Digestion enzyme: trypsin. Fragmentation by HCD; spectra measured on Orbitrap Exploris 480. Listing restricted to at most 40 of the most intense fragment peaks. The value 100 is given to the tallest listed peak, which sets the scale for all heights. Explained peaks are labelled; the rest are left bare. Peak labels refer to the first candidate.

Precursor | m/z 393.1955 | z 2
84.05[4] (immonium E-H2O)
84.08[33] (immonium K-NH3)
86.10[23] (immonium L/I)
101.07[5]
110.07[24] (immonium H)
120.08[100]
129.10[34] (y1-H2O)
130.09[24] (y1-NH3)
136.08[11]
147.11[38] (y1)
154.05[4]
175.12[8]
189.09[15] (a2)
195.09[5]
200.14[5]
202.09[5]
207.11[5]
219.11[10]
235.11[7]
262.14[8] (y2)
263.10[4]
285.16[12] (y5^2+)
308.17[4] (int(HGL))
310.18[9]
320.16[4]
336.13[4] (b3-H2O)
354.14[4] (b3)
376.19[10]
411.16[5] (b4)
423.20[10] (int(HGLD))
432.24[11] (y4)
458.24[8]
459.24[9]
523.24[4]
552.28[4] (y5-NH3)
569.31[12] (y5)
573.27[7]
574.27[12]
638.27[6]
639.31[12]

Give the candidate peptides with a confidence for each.
SEHGLDK
ID confidence: 0.98